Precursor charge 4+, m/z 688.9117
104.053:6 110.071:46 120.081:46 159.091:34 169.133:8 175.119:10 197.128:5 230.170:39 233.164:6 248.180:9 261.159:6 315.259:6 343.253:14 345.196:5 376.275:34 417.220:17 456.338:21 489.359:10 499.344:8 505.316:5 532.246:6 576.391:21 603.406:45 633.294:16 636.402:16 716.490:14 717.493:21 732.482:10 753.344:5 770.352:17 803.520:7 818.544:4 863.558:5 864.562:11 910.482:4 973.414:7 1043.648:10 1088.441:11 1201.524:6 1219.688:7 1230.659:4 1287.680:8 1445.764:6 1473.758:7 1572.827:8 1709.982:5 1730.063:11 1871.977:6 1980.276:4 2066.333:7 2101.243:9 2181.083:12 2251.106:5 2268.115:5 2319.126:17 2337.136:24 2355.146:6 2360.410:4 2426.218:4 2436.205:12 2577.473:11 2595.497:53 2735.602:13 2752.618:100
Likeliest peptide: [TMT6plex]-DLIK[TMT6plex]DLK[TMT6plex]SELSGNFEK[TMT6plex]
How sure: probable, 90%
Chemical formula: C113[13C]16H214N24[15N]4O36 | Theoretical neutral mass: 2751.6194 Da | Explained intensity: 29% | Backbone bonds with an ion: 7 of 15 | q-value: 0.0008 | Source protein: Annexin A11 (ANXA11, P50995) | Position in protein: 249-264 | Taxon: Homo sapiens | Precursor neutral mass: 2751.618 Da | Order taken from the database: L2-D5, L6-E9, S11-N13
Fragment annotation: 120.081: imm(F), 230.170: whole tag, 345.196: b1, 376.275: y1, 505.316: y2, 910.482: y6, 1043.648: b5, 1709.982: y11, 1730.063: b9, 2101.243: b13, 2752.618: p

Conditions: The biological material was derived from Homo sapiens. The sample was digested using trypsin. Instrument: Q Exactive HF-X. Processing: isotope clusters collapsed and converted to charge 1; other peaks left as measured.